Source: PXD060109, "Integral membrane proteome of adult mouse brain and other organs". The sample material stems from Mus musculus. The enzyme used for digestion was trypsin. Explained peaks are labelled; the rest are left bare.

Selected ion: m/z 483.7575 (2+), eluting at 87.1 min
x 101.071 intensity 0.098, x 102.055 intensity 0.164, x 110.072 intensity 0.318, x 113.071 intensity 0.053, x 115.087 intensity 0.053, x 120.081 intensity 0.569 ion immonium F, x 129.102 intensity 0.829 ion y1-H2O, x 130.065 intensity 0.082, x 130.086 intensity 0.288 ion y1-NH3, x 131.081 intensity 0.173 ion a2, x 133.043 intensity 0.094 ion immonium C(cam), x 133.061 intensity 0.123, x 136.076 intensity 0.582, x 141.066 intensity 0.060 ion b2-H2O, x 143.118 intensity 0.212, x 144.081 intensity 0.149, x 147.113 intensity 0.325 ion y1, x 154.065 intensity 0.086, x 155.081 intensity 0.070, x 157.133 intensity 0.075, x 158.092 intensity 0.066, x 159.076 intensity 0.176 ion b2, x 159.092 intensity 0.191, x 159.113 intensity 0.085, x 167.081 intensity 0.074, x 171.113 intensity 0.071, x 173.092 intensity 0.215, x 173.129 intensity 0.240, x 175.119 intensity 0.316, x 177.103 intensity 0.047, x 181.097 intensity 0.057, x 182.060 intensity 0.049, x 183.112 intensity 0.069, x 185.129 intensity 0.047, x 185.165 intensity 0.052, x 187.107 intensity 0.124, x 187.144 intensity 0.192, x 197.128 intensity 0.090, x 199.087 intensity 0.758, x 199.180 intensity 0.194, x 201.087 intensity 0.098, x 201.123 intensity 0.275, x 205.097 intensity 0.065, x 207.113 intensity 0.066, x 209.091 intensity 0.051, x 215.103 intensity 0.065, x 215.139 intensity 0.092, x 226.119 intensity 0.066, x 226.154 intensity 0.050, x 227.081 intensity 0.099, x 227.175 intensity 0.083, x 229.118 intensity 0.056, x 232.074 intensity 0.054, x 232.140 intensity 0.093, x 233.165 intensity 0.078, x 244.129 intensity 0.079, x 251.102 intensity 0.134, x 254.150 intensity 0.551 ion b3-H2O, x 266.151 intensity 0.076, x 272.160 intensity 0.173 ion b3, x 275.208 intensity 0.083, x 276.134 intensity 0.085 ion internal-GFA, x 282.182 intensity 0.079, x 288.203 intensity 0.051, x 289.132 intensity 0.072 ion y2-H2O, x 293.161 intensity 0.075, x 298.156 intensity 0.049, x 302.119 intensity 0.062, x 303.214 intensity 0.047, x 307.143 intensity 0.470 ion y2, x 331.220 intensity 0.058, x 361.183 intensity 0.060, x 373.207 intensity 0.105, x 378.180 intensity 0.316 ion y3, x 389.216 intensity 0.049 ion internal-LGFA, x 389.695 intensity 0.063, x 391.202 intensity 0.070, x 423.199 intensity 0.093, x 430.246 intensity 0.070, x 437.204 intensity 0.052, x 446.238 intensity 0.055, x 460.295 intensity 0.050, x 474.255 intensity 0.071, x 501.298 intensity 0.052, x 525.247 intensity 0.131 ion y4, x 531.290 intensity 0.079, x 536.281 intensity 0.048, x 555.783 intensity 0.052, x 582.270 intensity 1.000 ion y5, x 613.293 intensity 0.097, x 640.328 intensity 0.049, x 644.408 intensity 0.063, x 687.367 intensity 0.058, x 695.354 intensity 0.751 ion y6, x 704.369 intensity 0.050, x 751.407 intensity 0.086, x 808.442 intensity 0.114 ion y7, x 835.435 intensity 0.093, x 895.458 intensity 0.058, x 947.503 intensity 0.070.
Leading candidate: ASILGFAC(+57.02)K, 0.99
Elemental formula: C43H71N11O12S
Mass error: +0.0 ppm
Organism: Mus musculus
Stretches of unproven order: A1-S2